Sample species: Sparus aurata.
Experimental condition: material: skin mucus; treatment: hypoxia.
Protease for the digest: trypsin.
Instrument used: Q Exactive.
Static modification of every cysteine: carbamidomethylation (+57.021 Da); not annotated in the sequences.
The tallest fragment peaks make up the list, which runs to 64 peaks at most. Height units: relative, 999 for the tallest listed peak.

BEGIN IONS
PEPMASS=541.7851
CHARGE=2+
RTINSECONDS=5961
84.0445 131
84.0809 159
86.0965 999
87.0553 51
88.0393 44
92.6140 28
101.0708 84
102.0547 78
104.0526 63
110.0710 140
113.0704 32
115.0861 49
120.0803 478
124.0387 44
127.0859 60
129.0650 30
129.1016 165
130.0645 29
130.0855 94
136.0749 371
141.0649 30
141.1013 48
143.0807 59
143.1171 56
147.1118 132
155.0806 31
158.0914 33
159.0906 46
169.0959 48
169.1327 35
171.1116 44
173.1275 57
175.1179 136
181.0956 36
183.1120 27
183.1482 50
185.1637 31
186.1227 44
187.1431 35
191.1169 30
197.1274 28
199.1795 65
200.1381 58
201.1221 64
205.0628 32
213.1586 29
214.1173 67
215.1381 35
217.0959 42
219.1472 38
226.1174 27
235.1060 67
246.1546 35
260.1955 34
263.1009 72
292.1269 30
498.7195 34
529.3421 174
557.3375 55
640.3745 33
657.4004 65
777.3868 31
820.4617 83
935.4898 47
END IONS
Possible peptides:
* FDYQGLLAR - 99%
Modifications: none
Mass error: +0.0 ppm
Intensity explained: 55%
Cleavages seen: 6 of 8
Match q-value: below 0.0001
Protein match: Ubiquitin-conjugating enzyme E2 Z (UBE2Z, A0A671U1F4)
Protein positions: 352-360
Measured neutral mass: 1081.556 Da
Peak identities: Imm-Q-NH3 84.0445; Imm-L/I 86.0965; Imm-D 88.0393; Imm-Q 101.0708; Imm-F 120.0803; Imm-Y 136.0749; internal GL-CO 143.1171; y1-NH3 158.0914; internal GL 171.1116; y1 175.1179; a2 235.1060; y2 246.1546; b2 263.1009; internal YQ 292.1269; y5 529.3421; y6-NH3 640.3745; y6 657.4004; y7 820.4617; y8 935.4898